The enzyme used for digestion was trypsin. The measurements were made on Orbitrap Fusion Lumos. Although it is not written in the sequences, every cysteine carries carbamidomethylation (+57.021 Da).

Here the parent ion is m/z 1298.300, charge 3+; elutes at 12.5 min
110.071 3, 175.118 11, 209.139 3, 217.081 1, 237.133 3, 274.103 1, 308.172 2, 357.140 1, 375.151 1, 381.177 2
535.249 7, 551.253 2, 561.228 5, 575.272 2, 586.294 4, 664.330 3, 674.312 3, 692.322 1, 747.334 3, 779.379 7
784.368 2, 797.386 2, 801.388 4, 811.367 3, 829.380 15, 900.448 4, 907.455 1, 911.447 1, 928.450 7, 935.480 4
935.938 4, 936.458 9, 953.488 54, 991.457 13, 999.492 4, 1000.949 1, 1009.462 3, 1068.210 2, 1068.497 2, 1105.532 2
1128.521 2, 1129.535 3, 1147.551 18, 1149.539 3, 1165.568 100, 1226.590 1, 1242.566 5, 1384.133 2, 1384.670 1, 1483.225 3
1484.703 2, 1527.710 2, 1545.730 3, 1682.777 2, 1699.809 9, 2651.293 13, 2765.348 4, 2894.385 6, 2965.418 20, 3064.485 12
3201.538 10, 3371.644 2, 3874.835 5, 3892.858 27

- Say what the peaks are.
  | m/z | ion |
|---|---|
| 175.118 | y1 |
| 586.294 | y5 |
| 953.488 | y9 |
| 1068.497 | y10 |
| 1165.568 | y11 |
| 1545.730 | y15 |
| 1699.809 | y17 |
| 935.938 | y19^2+ |
| 2651.293 | y26 |
| 2765.348 | y27 |
| 2894.385 | y28 |
| 2965.418 | y29 |
| 1483.225 | y29^2+ |
| 3064.485 | y30 |
| 3201.538 | y31 |
| 3371.644 | y33 |
| 217.081 | b2 |
| 274.103 | b3 |
| 375.151 | b4 |
| 692.322 | b7 |
| 829.380 | b8 |
| 928.450 | b9 |
| 999.492 | b10 |
| 1128.521 | b11 |
| 1242.566 | b12 |
| 1527.710 | b31^2+ |
| 935.480 | y9-H2O |
| 936.458 | y9-NH3 |
| 1147.551 | y11-H2O |
| 1682.777 | y17-NH3 |
| 991.457 | y20-H2O^2+ |
| 357.140 | b4-H2O |
| 561.228 | b6-H2O |
| 674.312 | b7-H2O |
| 811.367 | b8-H2O |
| 664.330 | a7 |
| 801.388 | a8 |
| 900.448 | a9 |
| 3892.858 | precursor |
| 209.139 | int HV-CO |
| 237.133 | int HV |
| 308.172 | int GIH |
| 381.177 | int PPAD |
| 535.249 | int PGPPAD |
| 110.071 | immonium H |

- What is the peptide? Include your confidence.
  #1 SEGTFGIHVAENPSIQLLEGNPGPPADPDGGPRPQADR	almost certain

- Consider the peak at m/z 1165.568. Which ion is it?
  m/z 1165.568 is labelled y11, which refers to the last 11 residues (PDGGPRPQADR), charge 1+.

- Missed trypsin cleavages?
  Zero.

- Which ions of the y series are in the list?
  y1, y5, y9, y10, y11, y15, y17, y19, y26, y27, y28, y29, y30, y31 and y33.

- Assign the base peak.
  Identity of m/z 1165.568: y11 - the last 11 residues (PDGGPRPQADR), charge 1+.